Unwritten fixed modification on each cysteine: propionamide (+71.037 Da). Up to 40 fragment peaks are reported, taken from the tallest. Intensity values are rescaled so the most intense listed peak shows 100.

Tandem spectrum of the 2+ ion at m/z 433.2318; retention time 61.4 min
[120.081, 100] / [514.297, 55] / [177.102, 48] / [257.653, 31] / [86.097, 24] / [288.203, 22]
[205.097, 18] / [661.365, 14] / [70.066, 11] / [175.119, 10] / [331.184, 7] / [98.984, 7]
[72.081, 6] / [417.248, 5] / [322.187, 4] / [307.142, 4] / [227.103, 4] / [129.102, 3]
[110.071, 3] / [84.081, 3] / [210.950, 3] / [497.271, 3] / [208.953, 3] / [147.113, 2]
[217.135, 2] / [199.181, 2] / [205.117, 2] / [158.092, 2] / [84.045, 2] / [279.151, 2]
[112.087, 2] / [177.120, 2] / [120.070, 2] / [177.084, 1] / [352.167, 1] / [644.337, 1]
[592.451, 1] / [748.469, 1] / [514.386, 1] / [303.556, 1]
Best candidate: GFFPEIR (confidence 99%)
Elemental formula: C42H60N10O10
Calculated mass: 864.4494 Da
Mass error: -0.4 ppm
Backbone bonds with an ion: 5 of 6
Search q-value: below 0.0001
Measured neutral mass: 864.449 Da
Order taken from the database: G1-F2
Marked peaks: 120.08 is immonium F | 514.30 is y4 | 177.10 is a2 | 257.65 is y4++ | 86.10 is immonium L/I | 288.20 is y2 | 205.10 is b2 | 661.37 is y5 | 70.07 is immonium P | 175.12 is y1 | 331.18 is y5++ | 417.25 is y3 | 227.10 is internal-PE | 497.27 is y4-NH3 | 158.09 is y1-NH3 | 84.05 is immonium E-H2O | 112.09 is immonium R-NH3 | 352.17 is b3 | 644.34 is y5-NH3

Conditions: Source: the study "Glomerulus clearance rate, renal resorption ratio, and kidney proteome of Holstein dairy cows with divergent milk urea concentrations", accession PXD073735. The analysed material came from Bos taurus. Sample conditions: strain: German Holstein; material: kidney cortex and medulla; medium: total mixed ration, 15% crude protein. Cleavage enzyme: trypsin. The experiment used Q Exactive HF as its mass spectrometer.